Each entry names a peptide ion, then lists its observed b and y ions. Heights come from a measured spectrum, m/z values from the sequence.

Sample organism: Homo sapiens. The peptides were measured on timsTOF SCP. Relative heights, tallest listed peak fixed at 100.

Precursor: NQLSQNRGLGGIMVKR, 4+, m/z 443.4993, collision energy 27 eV
303.214 21 y2
352.218 100 y6++
380.729 41 y7++
402.282 61 y3
443.225 29 b4
533.323 88 y4
563.292 6 b11++
571.283 12 b5
600.853 74 y11++
646.407 40 y5
664.883 15 y12++
685.354 60 b13++
703.428 12 y6
708.399 36 y13++
760.450 25 y7
930.555 29 y9

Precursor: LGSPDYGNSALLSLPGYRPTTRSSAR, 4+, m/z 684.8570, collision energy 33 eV
339.188 70 y6++
355.198 16 b4
420.220 59 y4
438.238 84 y8++
470.225 100 b5
576.321 100 y5
674.858 94 y12++
831.458 98 y15++
888.000 91 y16++
967.034 100 y18++

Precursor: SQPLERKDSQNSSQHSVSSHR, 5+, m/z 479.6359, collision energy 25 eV
399.210 29 y3
469.234 70 y8++
486.242 100 y4
521.270 62 b9++
585.299 73 b10++
585.310 52 y5
672.342 80 y6
720.832 78 y13++
1024.492 22 y9

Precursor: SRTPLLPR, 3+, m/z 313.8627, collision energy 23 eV
221.624 100 b4++
272.172 18 y2
298.200 44 y5++
383.235 87 b7++
385.256 27 y3
498.340 65 y4

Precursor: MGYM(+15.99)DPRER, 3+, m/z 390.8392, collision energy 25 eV
279.161 85 y4++
304.162 38 y2
352.133 71 b3
460.263 20 y3
491.724 54 y7++
520.235 100 y8++
557.315 8 y4

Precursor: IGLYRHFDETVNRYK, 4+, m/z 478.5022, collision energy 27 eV
390.722 62 y6++
447.260 61 b4
455.243 68 y7++
466.277 25 y3
580.320 51 y4
586.291 56 y9++
603.361 48 b5
654.820 33 y10++
679.389 100 y5
732.871 42 y11++
780.436 37 y6
814.402 49 y12++
909.479 40 y7

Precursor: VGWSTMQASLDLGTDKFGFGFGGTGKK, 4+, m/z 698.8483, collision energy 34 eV
275.208 38 y2
332.229 45 y3
343.176 41 b3
430.208 34 b4
433.277 34 y4
478.253 60 y10++
490.298 42 y5
531.256 26 b5
547.320 58 y6
551.788 8 y11++
615.835 32 y12++
662.297 18 b6
694.388 34 y7
723.872 24 y14++
751.410 19 y8
752.383 71 y15++
790.355 45 b7
808.925 55 y16++
866.439 56 y17++
898.478 29 y9
922.981 100 y18++
948.424 25 b9
955.500 48 y10
966.497 56 y19++
1002.015 39 y20++
1066.045 23 y21++
1102.568 33 y11
1176.535 18 b11

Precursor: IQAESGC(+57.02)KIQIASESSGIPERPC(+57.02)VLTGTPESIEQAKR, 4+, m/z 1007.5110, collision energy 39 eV
242.150 29 b2
313.187 59 b3
372.722 61 y6++
442.230 37 b4
502.310 34 y4
529.285 100 y9++
579.809 50 y10++
586.283 20 b6
614.821 39 b11++
631.352 21 y5
650.340 57 b12++
746.314 30 b7
960.511 17 y8
978.988 31 b19++
987.493 7 b9
1057.564 36 y9
1256.645 43 y23++

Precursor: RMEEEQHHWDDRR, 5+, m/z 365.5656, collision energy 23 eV
288.149 10 b2
331.220 10 y2
374.180 100 y5++
417.191 78 b3
442.710 55 y6++
446.247 29 y3
561.274 48 y4
747.353 42 y5

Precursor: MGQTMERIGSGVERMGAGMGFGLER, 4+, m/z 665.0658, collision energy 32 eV
304.162 92 y2
311.171 76 y5++
317.128 67 b3
417.246 39 y3
418.175 36 b4
474.267 60 y4
624.297 100 b12++
678.357 45 y6
705.834 41 y13++
755.369 73 y14++
783.879 43 y15++
809.397 39 y7
827.395 52 y16++
855.906 69 y17++
866.419 48 y8
912.448 39 y18++
937.456 67 y9
990.450 40 b19++
994.477 32 y10

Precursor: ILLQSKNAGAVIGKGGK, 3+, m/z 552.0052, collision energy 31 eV
204.134 25 y2
223.640 34 y5++
227.175 24 b2
261.156 100 y3
329.716 47 y7++
340.259 25 b3
342.226 4 b6++
389.251 31 y4
393.745 40 y9++
434.766 39 b8++
446.272 46 y5
463.277 35 b9++
468.318 12 b4
486.285 34 y11++
498.795 21 b10++
550.333 37 y12++
555.350 14 b5
559.356 43 y6
593.849 79 y13++
604.872 20 b12++
657.878 36 y14++
658.425 26 y7
714.420 60 y15++
729.462 14 y8
754.451 14 b16++
770.962 22 y16++
786.483 25 y9
797.488 10 b7
857.520 18 y10
868.525 18 b8
925.547 16 b9
971.563 10 y11
996.584 14 b10